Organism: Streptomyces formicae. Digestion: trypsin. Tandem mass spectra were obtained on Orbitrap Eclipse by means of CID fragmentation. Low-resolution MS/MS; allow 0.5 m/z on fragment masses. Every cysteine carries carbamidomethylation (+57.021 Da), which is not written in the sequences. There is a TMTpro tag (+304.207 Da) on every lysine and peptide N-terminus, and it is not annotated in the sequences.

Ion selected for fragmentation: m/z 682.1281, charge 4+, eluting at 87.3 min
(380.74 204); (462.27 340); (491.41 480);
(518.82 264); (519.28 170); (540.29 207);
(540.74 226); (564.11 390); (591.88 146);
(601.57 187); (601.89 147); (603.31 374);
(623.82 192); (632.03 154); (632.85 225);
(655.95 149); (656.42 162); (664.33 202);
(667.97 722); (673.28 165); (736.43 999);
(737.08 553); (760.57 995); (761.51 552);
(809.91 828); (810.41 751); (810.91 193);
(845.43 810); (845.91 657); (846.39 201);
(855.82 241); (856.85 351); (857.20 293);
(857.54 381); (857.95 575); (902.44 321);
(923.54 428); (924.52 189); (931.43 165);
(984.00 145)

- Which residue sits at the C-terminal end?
  Arginine, i.e. R.

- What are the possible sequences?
  ALSLAYLAFHENPEEEKR
Estimated confidence: 99%

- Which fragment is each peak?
  491.41 -> y9^3, 564.11 -> y11^3, 601.89 -> y12^3, 603.31 -> y7^2, 667.97 -> y8^2, 736.43 -> y3, 760.57 -> b5, 761.51 -> b5 iso1, 809.91 -> y10^2, 845.43 -> y11^2, 902.44 -> y12^2, 923.54 -> b6, 924.52 -> b6 iso1, 931.43 -> b14^2, 984.00 -> y13^2